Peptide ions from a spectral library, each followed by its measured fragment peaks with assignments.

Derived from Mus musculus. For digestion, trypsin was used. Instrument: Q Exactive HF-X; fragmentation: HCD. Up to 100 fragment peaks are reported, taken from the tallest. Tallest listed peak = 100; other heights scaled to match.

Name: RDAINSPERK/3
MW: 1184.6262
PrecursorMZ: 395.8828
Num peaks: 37
84.045 23 immonium E-H2O
84.082 76 immonium K-NH3
86.092 5
86.097 93 immonium L/I
87.056 29 immonium N
110.072 42
112.088 26 immonium R-NH3
129.103 100 y1-H2O
130.087 23 y1-NH3
147.113 36 y1
175.120 85
214.636 19
265.159 33 y4++
267.116 24
286.154 29 int(ER)
288.204 43
296.643 25
343.173 98 b3
390.210 40 precursor-NH3+++
401.215 26
428.264 20 a4
435.733 17
449.730 33
456.258 63 b4
529.309 79 y4
563.802 14
570.301 50 b5
590.327 50
616.349 20 y5
617.336 9
620.349 7
629.345 6
631.406 11
688.427 9
713.361 6 y6-NH3
730.387 14 y6
768.401 62
Confidence: 99%

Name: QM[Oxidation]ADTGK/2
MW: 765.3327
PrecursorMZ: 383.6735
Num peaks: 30
60.056 4
70.066 22
84.045 14 immonium Q-NH3
84.082 82 immonium K-NH3
86.098 4
110.072 39
129.103 76 y1-H2O
130.087 24 y1-NH3
147.113 47 y1
167.082 49
195.077 100
204.135 45 y2
215.248 7
215.935 7
258.094 7 b2-H2O
259.075 56 b2-NH3
275.126 12
305.182 76 y3
342.670 38
343.164 36
374.669 40 precursor-H2O++
420.211 28 y4
444.156 19 b4-H2O
445.150 5
473.235 8 y5-H2O
491.246 70 y5
538.225 3
574.285 4 y6-CH4SO
602.225 4 b6-H2O
638.280 5 y6
Confidence: 99%